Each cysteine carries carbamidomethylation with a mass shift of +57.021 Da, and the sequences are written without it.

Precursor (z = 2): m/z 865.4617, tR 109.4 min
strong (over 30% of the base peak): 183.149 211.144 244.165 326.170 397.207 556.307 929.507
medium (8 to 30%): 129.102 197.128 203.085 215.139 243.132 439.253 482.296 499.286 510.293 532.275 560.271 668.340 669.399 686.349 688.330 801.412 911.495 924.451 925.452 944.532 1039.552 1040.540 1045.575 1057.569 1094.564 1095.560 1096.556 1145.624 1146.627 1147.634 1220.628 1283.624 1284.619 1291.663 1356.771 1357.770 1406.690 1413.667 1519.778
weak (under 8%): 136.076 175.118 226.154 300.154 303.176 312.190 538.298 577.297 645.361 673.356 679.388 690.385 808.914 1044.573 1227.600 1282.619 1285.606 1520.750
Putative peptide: IPLDAYQPYLGPGTPK (99%)
Molecular formula: C82H124N18O23; Mass error: +0.1 ppm; Share of listed intensity explained: 61%; Protein's organism: Mus musculus; Neutral mass: 1728.909 Da
Peak assignments:
y1-H2O 129.102
Imm-Y 136.076
a2 183.149
b2 211.144
y2-H2O 226.154
y2 244.165
internal LDA 300.154
internal PLD 326.170
internal PLDA 397.207
b4 439.253
a5 482.296
y5 499.286
b5 510.293
y6-H2O 538.298
y6 556.307
internal PLDAY 560.271
a6 645.361
y7 669.399
b6 673.356
internal PLDAYQ 688.330
b7 801.412
y15++ 808.914
y9-H2O 911.495
y9 929.507
y10-H2O 1039.552
y10-NH3 1040.540
y10 1057.569
y11 1220.628
y12 1291.663
y13 1406.690
y14 1519.778

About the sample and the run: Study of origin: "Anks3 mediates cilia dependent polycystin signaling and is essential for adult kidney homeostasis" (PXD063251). The sample material stems from Mus musculus. Sample conditions: strain: Pkd1 flox/flox; Pax8rtTA; TetOCre; material: primary kidney cell culture; extract: anti-Anks3 immunoprecipitate, 75 kDa gel band. The proteins were cleaved with trypsin. Spectra from Q Exactive Plus.